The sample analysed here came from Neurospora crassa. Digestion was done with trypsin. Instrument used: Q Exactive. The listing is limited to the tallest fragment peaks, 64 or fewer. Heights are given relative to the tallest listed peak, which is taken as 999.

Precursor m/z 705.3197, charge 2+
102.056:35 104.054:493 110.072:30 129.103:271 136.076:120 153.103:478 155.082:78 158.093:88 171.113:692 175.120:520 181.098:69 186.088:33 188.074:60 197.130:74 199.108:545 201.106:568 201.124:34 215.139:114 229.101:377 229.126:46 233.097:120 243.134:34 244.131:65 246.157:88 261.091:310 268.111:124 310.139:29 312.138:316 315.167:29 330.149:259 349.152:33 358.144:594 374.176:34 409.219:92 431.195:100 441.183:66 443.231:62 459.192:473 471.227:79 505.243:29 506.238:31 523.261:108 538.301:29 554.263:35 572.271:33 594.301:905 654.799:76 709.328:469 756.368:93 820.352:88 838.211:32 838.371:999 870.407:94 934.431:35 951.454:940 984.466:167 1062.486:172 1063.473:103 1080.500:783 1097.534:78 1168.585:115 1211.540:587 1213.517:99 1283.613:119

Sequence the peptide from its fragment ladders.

The precursor has m/z 705.3197 and charge 2+, which gives a neutral mass of 1408.625 Da.

y-ion ladder, read starting at the C-terminus, from H2O plus a proton (19.018):
y1 175.120: +156.102 = R
y2 246.157: +71.037 = A
y3 409.219: +163.062 = Y
y4 523.261: +114.042 = N
y5 594.301: +71.040 = A
y6 709.328: +115.027 = D
y7 838.371: +129.043 = E
y8 951.454: +113.083 = L/I
y9 1080.500: +129.046 = E
y10 1211.540: +131.040 = M
Beyond the last y ion, up to the whole peptide (MH+): 198.09 = a gap that may be P + T (this step gives no order)

Here is the b series, read from the N-terminus and starting from a proton (1.007):
b2 199.108: +198.101 = a gap that may be P + T (this step gives no order)
b3 330.149: +131.041 = M
b4 459.192: +129.043 = E
b5 572.271: +113.079 = L/I

Result: <198.101>MELEDANYAR, incomplete where a mass is shown. L = Leu or Ile.

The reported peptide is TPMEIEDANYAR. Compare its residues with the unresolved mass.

TP weighs 198.100, for the gap of 198.101.
Peptide mass: 1408.629 Da (calculated).

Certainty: 0.99
Fragment assignments:
  102.056 imm E
  104.054 imm M
  136.076 imm Y
  158.093 y1-NH3+
  171.113 a2+
  175.120 y1+
  181.098 b2-H2O+
  186.088 int AN
  199.108 b2+
  201.106 int PM-CO
  215.139 int EI-CO
  229.101 int PM
  233.097 int ME-CO
  243.134 int EI
  246.157 y2+
  261.091 int ME
  312.138 b3-H2O+
  330.149 b3+
  349.152 int ANY
  358.144 int PME
  374.176 int MEI
  409.219 y3+
  431.195 a4+
  441.183 b4-H2O+
  459.192 b4+
  471.227 int PMEI
  506.238 y4-NH3+
  523.261 y4+
  554.263 b5-H2O+
  572.271 b5+
  594.301 y5+
  654.799 y11++
  709.328 y6+
  838.371 y7+
  934.431 y8-NH3+
  951.454 y8+
  1062.486 y9-H2O+
  1063.473 y9-NH3+
  1080.500 y9+
  1211.540 y10+